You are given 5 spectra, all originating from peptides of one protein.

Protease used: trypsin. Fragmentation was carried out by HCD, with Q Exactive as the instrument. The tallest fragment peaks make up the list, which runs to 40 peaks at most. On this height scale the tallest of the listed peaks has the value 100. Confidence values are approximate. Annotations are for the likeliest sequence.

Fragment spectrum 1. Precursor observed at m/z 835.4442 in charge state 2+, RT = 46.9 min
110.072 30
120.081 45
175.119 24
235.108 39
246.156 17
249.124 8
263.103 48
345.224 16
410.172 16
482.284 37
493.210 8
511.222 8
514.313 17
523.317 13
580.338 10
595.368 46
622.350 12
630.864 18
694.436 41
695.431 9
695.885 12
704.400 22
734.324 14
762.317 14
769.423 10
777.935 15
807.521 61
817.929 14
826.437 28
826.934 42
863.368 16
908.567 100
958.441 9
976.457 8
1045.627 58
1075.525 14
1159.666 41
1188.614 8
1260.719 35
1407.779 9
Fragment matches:
m/z 110.07: imm(H)
m/z 120.08: imm(F)
m/z 175.12: y1
m/z 235.11: a2
m/z 246.16: y2
m/z 249.12: FT internal
m/z 263.10: b2
m/z 345.22: y3
m/z 410.17: b3
m/z 482.28: y4
m/z 493.21: b4-H2O
m/z 511.22: b4
m/z 514.31: y9-H2O²⁺
m/z 523.32: y9²⁺
m/z 580.34: y10²⁺
m/z 595.37: y5
m/z 622.35: y11-NH3²⁺
m/z 630.86: y11²⁺
m/z 694.44: y6
m/z 695.89: y12-NH3²⁺
m/z 704.40: y12²⁺
m/z 734.32: a6
m/z 762.32: b6
m/z 769.42: y13-NH3²⁺
m/z 777.94: y13²⁺
m/z 807.52: y7
m/z 826.44: parent-H2O²⁺
m/z 826.93: parent-NH3²⁺
m/z 863.37: b7
m/z 908.57: y8
m/z 958.44: b8-H2O
m/z 976.46: b8
m/z 1045.63: y9
m/z 1075.53: b9
m/z 1159.67: y10
m/z 1188.61: b10
m/z 1260.72: y11
m/z 1407.78: y12
Assignment: DFFTNHTLVLHVAR, confident, 99%

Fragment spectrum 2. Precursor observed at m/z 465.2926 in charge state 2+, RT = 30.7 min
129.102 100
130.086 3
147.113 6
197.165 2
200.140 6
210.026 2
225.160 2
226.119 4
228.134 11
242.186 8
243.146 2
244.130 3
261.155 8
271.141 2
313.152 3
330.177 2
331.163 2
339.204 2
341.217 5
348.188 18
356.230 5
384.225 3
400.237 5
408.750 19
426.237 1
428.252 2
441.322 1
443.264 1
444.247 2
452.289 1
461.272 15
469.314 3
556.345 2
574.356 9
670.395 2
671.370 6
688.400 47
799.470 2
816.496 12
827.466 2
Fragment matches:
m/z 129.10: y1-H2O
m/z 130.09: y1-NH3
m/z 147.11: y1
m/z 200.14: NI-CO internal
m/z 225.16: b2-NH3
m/z 228.13: NI internal
m/z 242.19: b2
m/z 243.15: y2-H2O
m/z 244.13: y2-NH3
m/z 261.16: y2
m/z 330.18: y3-H2O
m/z 331.16: y3-NH3
m/z 339.20: b3-NH3
m/z 341.22: NIL internal
m/z 348.19: y3
m/z 356.23: b3
m/z 400.24: y7-NH3²⁺
m/z 408.75: y7²⁺
m/z 428.25: NILS internal
m/z 441.32: a4
m/z 443.26: y4-H2O
m/z 444.25: y4-NH3
m/z 452.29: b4-NH3
m/z 461.27: y4
m/z 469.31: b4
m/z 556.35: y5-H2O
m/z 574.36: y5
m/z 670.40: y6-H2O
m/z 671.37: y6-NH3
m/z 688.40: y6
m/z 799.47: y7-NH3
m/z 816.50: y7
Assignment: IKNILSNK, confident, 99%

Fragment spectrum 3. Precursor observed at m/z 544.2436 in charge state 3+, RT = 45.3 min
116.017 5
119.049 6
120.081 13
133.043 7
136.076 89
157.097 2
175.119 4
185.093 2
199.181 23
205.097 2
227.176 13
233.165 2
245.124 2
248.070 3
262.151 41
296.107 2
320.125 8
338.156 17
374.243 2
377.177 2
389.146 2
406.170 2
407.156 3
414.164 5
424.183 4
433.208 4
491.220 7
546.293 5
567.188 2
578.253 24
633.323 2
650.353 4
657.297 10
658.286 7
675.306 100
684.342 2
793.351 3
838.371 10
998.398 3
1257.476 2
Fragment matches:
m/z 120.08: imm(F)
m/z 133.04: imm(C(cam))
m/z 136.08: imm(Y)
m/z 157.10: PS-CO internal
m/z 175.12: y1
m/z 185.09: PS internal
m/z 199.18: a2
m/z 205.10: FG internal
m/z 227.18: b2
m/z 245.12: y2-NH3
m/z 248.07: SC(+57.02) internal
m/z 262.15: y2
m/z 320.13: FGD internal
m/z 338.16: y6²⁺
m/z 374.24: b3
m/z 377.18: y3
m/z 407.16: FGDS internal
m/z 414.16: PSND internal
m/z 433.21: LFGD internal
m/z 491.22: y4
m/z 546.29: b5
m/z 578.25: y5
m/z 633.32: b6
m/z 657.30: y6-H2O
m/z 658.29: y6-NH3
m/z 675.31: y6
m/z 793.35: b7
m/z 838.37: y7
m/z 998.40: y8
m/z 1257.48: y11
Assignment: ILFGDSC(+57.02)YPSNDSR, confident, 99%

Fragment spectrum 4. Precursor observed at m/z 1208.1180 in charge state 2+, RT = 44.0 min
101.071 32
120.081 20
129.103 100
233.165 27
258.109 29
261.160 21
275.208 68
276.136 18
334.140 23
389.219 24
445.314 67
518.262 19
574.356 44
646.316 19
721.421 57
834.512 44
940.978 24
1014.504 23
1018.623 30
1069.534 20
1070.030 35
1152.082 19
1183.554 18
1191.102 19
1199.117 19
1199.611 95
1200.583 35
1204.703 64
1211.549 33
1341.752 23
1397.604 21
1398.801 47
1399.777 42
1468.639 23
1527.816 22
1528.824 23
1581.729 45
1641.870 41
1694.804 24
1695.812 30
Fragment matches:
m/z 101.07: imm(Q)
m/z 120.08: imm(F)
m/z 129.10: y1-H2O
m/z 233.17: a2
m/z 258.11: QE internal
m/z 261.16: b2
m/z 275.21: y2
m/z 276.14: FQ internal
m/z 334.14: FEG internal
m/z 389.22: b3
m/z 445.31: y4
m/z 518.26: b4
m/z 574.36: y5
m/z 646.32: b5
m/z 721.42: y6
m/z 834.51: y7
m/z 940.98: y17-NH3²⁺
m/z 1018.62: y9
m/z 1069.53: y19-NH3²⁺
m/z 1070.03: y19-NH3²⁺ isotope
m/z 1183.55: a10
m/z 1199.12: parent-H2O²⁺
m/z 1199.61: parent-NH3²⁺
m/z 1204.70: y11
m/z 1211.55: b10
m/z 1341.75: y12
m/z 1397.60: b12
m/z 1398.80: y13
m/z 1468.64: b13
m/z 1527.82: y14
m/z 1528.82: y14 isotope
m/z 1581.73: b14
m/z 1641.87: y15
m/z 1694.80: b15
m/z 1695.81: b15 isotope
Assignment: LFQEQQNEGHGEALLFEGIKK, confident, 99%

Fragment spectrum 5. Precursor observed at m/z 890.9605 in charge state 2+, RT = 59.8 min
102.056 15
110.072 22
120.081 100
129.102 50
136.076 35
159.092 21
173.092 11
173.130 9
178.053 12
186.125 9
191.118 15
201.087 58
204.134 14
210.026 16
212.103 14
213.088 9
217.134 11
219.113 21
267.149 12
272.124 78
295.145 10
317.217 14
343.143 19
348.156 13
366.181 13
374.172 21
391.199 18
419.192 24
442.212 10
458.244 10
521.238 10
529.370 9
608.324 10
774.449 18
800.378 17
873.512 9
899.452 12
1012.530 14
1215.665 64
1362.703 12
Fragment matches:
m/z 102.06: imm(E)
m/z 120.08: imm(F)
m/z 129.10: y1-H2O
m/z 173.09: a2
m/z 186.13: y2-H2O
m/z 191.12: AF-CO internal
m/z 201.09: b2
m/z 204.13: y2
m/z 212.10: PN internal
m/z 219.11: AF internal
m/z 267.15: FF-CO internal
m/z 272.12: b3
m/z 295.15: FF internal
m/z 317.22: y3
m/z 343.14: PNM internal
m/z 348.16: EAF internal
m/z 366.18: AFF internal
m/z 391.20: a4
m/z 419.19: b4
m/z 442.21: PNMV internal
m/z 458.24: VNML internal
m/z 529.37: y5
m/z 608.32: y11²⁺
m/z 774.45: y7
m/z 873.51: y8
m/z 1215.67: y11
m/z 1362.70: y12
Assignment: AEAFFPNMVNMLVLGK, confident, 99%

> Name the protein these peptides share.
Protein-arginine deiminase type-4 (PADI4, Q9UM07).

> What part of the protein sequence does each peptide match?
DFFTNHTLVLHVAR (192-205), ILFGDSCYPSNDSR (428-441), LFQEQQNEGHGEALLFEGIKK (500-520), IKNILSNK (526-533), AEAFFPNMVNMLVLGK (579-594).

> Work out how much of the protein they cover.
The covered part amounts to 73 of 663 residues (11%).